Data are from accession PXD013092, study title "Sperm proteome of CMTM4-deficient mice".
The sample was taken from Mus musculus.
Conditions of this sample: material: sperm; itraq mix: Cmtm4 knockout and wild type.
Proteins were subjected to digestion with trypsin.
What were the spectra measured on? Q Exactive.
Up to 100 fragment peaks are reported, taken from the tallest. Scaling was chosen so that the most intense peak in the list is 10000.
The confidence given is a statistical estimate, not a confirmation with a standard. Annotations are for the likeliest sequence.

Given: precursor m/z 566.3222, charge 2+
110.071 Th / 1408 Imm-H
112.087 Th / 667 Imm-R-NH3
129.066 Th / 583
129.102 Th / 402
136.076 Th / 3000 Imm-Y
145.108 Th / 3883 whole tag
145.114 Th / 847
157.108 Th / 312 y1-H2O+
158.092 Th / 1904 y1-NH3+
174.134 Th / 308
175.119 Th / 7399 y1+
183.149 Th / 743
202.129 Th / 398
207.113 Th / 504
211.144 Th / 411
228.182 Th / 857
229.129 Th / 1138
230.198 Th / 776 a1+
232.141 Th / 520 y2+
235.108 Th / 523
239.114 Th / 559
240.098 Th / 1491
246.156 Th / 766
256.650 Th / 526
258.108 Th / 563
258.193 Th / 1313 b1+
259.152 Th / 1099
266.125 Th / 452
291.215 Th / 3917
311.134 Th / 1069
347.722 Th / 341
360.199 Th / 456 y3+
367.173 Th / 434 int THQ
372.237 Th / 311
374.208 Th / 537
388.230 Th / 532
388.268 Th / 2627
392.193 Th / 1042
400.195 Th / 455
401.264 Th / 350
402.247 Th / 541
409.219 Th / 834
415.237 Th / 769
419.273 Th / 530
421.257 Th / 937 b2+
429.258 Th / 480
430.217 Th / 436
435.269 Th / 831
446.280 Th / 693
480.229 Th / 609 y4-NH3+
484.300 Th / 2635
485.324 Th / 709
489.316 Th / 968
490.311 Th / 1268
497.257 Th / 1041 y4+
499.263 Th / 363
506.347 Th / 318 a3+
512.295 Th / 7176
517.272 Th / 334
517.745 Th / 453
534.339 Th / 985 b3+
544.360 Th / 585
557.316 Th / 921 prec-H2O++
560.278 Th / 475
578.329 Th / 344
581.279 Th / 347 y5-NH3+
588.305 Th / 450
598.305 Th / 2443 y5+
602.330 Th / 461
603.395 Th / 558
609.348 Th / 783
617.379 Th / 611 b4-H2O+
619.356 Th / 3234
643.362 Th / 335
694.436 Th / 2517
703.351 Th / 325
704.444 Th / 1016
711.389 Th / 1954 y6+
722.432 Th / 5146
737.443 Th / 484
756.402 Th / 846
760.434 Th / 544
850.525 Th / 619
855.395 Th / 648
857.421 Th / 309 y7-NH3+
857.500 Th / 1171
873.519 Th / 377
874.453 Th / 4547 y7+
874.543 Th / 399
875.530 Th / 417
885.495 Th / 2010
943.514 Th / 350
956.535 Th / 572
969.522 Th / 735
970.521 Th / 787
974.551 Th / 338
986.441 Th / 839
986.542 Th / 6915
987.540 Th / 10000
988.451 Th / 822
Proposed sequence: (+144.10)-LYITHQGR - high, 99%
Mods: an iTRAQ 4-plex tag on the N-terminus; Molecular formula: C48[13C]3H82N15[15N]O13; Theoretical neutral mass: 1130.6318 Da; Precursor error: -1.7 ppm; Intensity explained: 30%; From protein: Protein SPMIP3 (SPMIP3, Q9DAA7); Position in protein: 20-27; Taxon: Mus musculus; Observed mass: 1130.630 Da; Residues whose order the peaks leave open: none